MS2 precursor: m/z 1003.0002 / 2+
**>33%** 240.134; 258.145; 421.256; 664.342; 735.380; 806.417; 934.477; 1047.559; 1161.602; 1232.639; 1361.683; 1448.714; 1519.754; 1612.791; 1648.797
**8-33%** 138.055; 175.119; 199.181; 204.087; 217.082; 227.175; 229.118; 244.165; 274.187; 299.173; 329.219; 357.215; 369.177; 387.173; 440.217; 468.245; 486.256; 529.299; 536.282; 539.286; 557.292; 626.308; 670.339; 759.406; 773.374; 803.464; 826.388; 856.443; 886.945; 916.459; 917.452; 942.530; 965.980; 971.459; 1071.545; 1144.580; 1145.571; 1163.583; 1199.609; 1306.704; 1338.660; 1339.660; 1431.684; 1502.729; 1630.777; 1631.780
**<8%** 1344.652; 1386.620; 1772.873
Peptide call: GSLVQ[+0.9840]ASEANLQAAQDFVR
Probability correct: 0.99
Mods: deamidation on Q5
Formula: C85H137N25O31
Explained intensity: 76%
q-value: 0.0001
Protein: Inter-alpha-trypsin inhibitor heavy chain H1 (ITIH1, P19827)
Residues: 342-360
Neutral mass: 2003.986 Da
Fragment matches: y1 175.119; y2 274.187; y3 421.256; y4 536.282; y5 664.342; y6 735.380; y7 806.417; y8 934.477; y9 1047.559; y10 1161.602; y11 1232.639; y12 1361.683; y13 1448.714; y14 1519.754; y15 1648.797; b3 258.145; b4 357.215; b5 486.256; b6 557.292; b8 773.374; y8-H2O 916.459; y8-NH3 917.452; y10-NH3 1144.580; y12-NH3 1344.652; y13-NH3 1431.684; y14-NH3 1502.729; y15-H2O 1630.777; y15-NH3 1631.780; y18-NH3²⁺ 965.980; b3-H2O 240.134; b5-H2O 468.245; b6-H2O 539.286; b9-H2O 826.388; a4 329.219; a6 529.299; int(SE) 217.082; int(VQ[+0.9840]) 229.118; int(ANL) 299.173

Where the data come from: Sample: Homo sapiens. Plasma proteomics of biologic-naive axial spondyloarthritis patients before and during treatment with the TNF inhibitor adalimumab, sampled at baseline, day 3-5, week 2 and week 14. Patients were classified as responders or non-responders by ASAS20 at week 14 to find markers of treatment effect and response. Recorded for this sample: material: depleted plasma; treatment: adalimumab; clinical group: axial spondyloarthritis, responder. Enzyme: trypsin. The data come from Q Exactive HF.